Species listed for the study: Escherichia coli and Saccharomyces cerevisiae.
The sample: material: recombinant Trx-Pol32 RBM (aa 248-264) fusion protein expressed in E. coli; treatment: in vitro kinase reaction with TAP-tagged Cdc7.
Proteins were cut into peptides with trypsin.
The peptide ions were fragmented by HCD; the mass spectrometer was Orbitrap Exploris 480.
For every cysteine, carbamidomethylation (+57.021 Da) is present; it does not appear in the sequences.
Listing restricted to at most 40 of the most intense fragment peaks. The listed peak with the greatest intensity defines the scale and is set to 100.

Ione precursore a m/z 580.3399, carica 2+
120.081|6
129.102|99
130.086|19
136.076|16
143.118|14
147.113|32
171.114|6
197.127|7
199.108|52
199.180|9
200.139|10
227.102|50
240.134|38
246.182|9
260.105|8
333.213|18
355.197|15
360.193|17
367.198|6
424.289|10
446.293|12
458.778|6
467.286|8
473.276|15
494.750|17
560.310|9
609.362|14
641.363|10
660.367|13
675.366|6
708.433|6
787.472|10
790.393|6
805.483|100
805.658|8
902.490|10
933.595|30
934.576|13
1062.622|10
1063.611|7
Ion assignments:
129.102	y1-H2O
130.086	y1-NH3
136.076	immonium Y
147.113	y1
197.127	internal PV
199.108	a2
227.102	b2
246.182	y2
333.213	y3
355.197	b3
360.193	internal PVY
446.293	y4
458.778	y8-NH3^2+
467.286	y8^2+
473.276	internal PVYL
560.310	internal PVYLS
609.362	y5
708.433	y6
787.472	y7-H2O
805.483	y7
933.595	y8
1062.622	y9
Possible identities:
#1 PEKPVYLSVK [99%]
Source protein: Biopolymer transport protein ExbD (exbD, P0ABV4)
Location: 60-69
Species: Escherichia coli
Neutral mass: 1158.665 Da
Residues the ladder does not order: none